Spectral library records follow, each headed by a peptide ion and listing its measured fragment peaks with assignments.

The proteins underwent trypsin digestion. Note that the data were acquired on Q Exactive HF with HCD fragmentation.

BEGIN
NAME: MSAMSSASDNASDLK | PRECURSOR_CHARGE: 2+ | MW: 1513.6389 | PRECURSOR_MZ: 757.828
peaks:
104.0533  24 <M immonium>
120.0812  35
129.1027  28 <y1-H2O>
130.0868  11 <y1-NH3>
146.0637  11
147.1128  27 <y1>
191.0851  12 <a2>
200.1399  25
201.0697  33 <b2-H2O>
204.1346  11
219.0806  22 <b2>
225.5524  13
228.1343  17
260.1970  13 <y2>
272.1068  100 <b3-H2O>
290.1169  61 <b3>
302.1219  12
345.1591  19
356.1933  17
359.1389  18
404.1958  12
457.2535  21
462.2555  18 <y4>
509.2709  11
525.2361  18
533.2936  15 <y5>
550.2759  16
550.7771  19
641.3735  15
647.3366  15 <y6>
650.2582  15
656.3402  43
849.3948  35 <y8>
920.4297  20 <y9>
984.4140  18
990.4933  15
1007.4653  43 <y10>
1075.5610  20
1094.4952  57 <y11>
1225.5321  23 <y12>
END
Confidence in the match: 0.99

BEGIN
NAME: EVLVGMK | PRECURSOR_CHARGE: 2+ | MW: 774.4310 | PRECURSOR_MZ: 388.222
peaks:
102.0553  4 <a1>
113.0711  9
120.0808  4
129.1024  25 <y1-H2O>
130.0862  30 <y1-NH3>
136.0755  43
138.0913  4
147.0441  4
147.1126  47 <y1>
161.0741  5
171.1127  4
175.1187  6
183.1127  54
183.1491  4
185.1647  22 <internal VL-CO>
201.1230  48 <a2>
211.1078  6 <b2-H2O>
211.1440  5
213.1597  6 <internal VL>
270.1811  13 <internal LVG>
278.1526  8 <y2>
280.1708  32
300.1361  6
324.1914  9 <b3-H2O>
325.2212  5
335.1740  100 <y3>
336.7126  18
377.1930  15
396.2724  7
424.2660  6
434.2424  52 <y4>
434.2736  5
537.3510  5
547.3271  43 <y5>
559.3342  33
587.3289  58
594.3738  5
611.3969  12
672.4186  22
700.4127  11
END
Confidence in the match: 0.99

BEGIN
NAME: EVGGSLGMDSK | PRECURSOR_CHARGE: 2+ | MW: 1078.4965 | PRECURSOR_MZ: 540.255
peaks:
102.0552  10 <a1>
120.0809  11
127.0502  10
129.1025  19 <y1-H2O>
130.0864  10 <y1-NH3>
136.0758  41
147.1130  18 <y1>
155.0449  9
172.0717  8
175.1189  13
183.1129  55
184.0714  8 <internal GGS-H2O>
201.1235  100 <a2>
202.0824  8 <internal GGS>
211.1078  22 <b2-H2O>
216.1339  9 <y2-H2O>
223.9050  10
229.1185  9 <b2>
234.1447  37 <y2>
269.1607  8
297.1557  8
301.1142  7
313.1871  10
349.1709  22 <y3>
379.7112  6
392.2135  18
394.1714  15
412.1825  9 <b5-H2O>
480.2121  10 <y4>
488.8768  8
505.2980  9
537.2335  60 <y5>
650.3166  20 <y6>
652.3661  22
703.3728  7
737.3488  12 <y7>
758.4153  18
780.4261  6
851.3929  65 <y9>
941.3895  12
END
Confidence in the match: 0.99

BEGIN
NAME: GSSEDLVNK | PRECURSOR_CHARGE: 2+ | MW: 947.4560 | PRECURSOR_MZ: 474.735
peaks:
117.0660  39 <a2>
129.0658  8
129.1023  52 <y1-H2O>
130.0861  12 <y1-NH3>
145.0608  30 <b2>
147.0763  8 <internal SS-CO>
147.1127  30 <y1>
171.0763  25
175.0712  8 <internal SS>
185.1648  18
189.0867  33 <internal SE-CO>
196.0716  11
199.0710  16 <internal SE-H2O>
201.1233  13 <internal DL-CO>
209.0919  7
214.0819  24 <b3-H2O>
215.1387  7
217.0819  24 <internal SE>
226.1182  26
229.1176  12 <internal DL>
243.1449  7 <y2-H2O>
244.1287  19 <y2-NH3>
260.1967  10
261.1553  100 <y2>
314.0980  16 <internal SED-H2O>
328.1864  9 <internal DLV>
332.1083  31 <internal SED>
358.1606  11 <internal EDL>
360.2237  47 <y3>
393.7023  9 <y7-H2O^2>
417.1970  8
427.1819  8
428.2134  9
445.1909  16 <internal SEDL>
588.3344  76 <y5>
672.3041  9
699.3665  11 <y6-H2O>
717.3760  29 <y6>
736.3021  8
804.4095  49 <y7>
END
Confidence in the match: 0.99

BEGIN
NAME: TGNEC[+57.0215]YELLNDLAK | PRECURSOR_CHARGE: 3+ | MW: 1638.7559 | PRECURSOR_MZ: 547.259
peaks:
102.0549  27 <E immonium>
110.0709  10
119.0487  7
120.0804  23
129.1017  25 <y1-H2O>
130.0494  6
130.0856  13 <y1-NH3>
136.0750  100 <Y immonium>
147.1120  19 <y1>
157.1328  8
175.1180  9
199.1797  10
201.1222  9 <y2-NH3>
218.1489  21 <y2>
229.1172  7 <internal DL>
230.0761  12 <internal ND>
235.1092  13
273.1182  9 <b3>
290.0792  6 <internal EC[+57.0215]>
293.1115  9 <internal YE>
331.2326  14 <y3>
343.1593  34 <internal LND>
402.1590  14 <b4>
414.1955  9 <internal NDLA>
419.1866  8
446.2586  10 <y4>
453.1404  7 <internal EC[+57.0215]Y>
456.2430  7 <internal LLND>
543.2742  7 <y5-NH3>
545.1650  7 <b5-NH3>
560.3007  43 <y5>
562.1895  17 <b5>
638.3318  6
673.3843  54 <y6>
725.2531  7 <b6>
786.4675  33 <y7>
837.2693  7 <b7-NH3>
854.2937  8 <b7>
897.4952  8 <y8-H2O>
915.5114  11 <y8>
END
Confidence in the match: 0.99